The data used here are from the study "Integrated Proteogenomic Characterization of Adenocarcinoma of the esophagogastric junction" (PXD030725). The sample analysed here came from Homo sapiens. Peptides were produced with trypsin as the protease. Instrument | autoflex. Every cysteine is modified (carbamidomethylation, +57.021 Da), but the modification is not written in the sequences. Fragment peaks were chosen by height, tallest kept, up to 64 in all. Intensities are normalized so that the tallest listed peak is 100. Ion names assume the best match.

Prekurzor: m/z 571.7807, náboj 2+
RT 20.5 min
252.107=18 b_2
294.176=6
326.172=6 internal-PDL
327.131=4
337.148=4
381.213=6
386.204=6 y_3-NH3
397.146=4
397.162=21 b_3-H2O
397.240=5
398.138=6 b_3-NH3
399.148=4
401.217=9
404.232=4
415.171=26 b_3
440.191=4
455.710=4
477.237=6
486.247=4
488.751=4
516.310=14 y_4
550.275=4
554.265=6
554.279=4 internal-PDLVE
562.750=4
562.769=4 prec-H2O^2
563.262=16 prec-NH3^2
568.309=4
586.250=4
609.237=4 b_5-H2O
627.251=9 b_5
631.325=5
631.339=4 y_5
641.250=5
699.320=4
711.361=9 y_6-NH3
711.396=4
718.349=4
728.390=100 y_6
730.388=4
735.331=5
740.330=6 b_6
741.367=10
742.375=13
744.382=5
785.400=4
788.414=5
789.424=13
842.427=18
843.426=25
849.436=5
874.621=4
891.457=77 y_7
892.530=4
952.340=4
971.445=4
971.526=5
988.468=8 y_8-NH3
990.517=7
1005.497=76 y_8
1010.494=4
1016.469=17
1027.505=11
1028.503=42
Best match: HNYPDLVER
Est. probability: 99%
Also possible: nothing close
PTMs: none
Error: -4.2 ppm
Protein match: Opioid growth factor receptor (OGFR, Q9NZT2)
Protein's organism: Homo sapiens
Observed mass: 1141.547 Da
Order not fixed by the main ion series: V7-R9